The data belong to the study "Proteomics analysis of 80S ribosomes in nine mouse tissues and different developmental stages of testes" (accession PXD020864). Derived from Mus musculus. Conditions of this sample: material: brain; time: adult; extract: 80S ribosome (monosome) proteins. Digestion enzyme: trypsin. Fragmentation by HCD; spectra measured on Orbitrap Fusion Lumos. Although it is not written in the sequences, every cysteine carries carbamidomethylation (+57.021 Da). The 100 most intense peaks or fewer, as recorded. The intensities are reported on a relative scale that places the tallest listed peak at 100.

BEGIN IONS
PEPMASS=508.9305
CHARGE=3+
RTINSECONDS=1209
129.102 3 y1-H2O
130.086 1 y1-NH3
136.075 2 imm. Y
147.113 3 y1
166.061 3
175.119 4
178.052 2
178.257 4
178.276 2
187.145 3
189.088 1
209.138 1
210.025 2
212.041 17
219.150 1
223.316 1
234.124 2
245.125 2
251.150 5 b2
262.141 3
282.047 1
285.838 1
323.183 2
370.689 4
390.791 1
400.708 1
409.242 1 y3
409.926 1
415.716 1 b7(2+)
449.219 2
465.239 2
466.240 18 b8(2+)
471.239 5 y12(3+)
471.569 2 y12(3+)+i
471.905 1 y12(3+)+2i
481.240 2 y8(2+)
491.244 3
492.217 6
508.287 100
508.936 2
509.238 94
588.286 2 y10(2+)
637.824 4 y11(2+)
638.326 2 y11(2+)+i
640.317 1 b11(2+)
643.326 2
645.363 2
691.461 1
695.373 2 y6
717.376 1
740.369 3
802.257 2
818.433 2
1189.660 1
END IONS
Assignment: IHVVDEHTGQYVK
Reliability: confident
PTMs: none
Explained intensity: 17%
Bonds covered: 9 of 12
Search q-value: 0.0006
Neutral mass: 1523.770 Da